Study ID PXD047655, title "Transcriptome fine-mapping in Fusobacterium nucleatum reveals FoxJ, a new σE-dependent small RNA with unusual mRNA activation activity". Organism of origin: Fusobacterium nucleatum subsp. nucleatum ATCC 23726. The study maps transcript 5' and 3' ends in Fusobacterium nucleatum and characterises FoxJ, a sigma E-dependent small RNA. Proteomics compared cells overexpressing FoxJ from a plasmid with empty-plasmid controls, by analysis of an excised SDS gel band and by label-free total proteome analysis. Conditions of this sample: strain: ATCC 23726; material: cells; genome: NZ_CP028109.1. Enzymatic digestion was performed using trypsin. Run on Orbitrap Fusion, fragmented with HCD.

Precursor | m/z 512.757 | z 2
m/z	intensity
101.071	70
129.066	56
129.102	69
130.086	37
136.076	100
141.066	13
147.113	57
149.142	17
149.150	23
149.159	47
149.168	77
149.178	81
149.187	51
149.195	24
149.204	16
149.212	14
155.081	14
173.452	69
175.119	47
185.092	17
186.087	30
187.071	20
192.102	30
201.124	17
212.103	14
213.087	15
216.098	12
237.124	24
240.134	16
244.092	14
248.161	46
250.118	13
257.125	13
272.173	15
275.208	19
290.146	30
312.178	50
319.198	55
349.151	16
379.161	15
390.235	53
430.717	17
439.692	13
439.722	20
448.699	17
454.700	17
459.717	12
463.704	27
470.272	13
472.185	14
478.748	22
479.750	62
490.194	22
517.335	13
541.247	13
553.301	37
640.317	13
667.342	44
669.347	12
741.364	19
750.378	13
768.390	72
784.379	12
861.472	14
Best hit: AGQTNYAATK
Match confidence: very strong
PTMs: none
Elemental formula: C43H69N13O16
Monoisotopic mass: 1023.4985 Da
Intensity explained: 40%
Observed mass: 1023.499 Da
Specificity: one end was not made by the enzyme
Order taken from the database: A1-G2
Identified fragments: 101.071 -> a2; 129.066 -> b2; 129.102 -> y1-H2O; 130.086 -> y1-NH3; 136.076 -> Y immonium; 147.113 -> y1; 248.161 -> y2; 257.125 -> b3; 319.198 -> y3; 349.151 -> internal NYA; 379.161 -> internal TNY; 390.235 -> y4; 439.722 -> y8-H2O++; 553.301 -> y5; 667.342 -> y6; 750.378 -> y7-H2O; 768.390 -> y7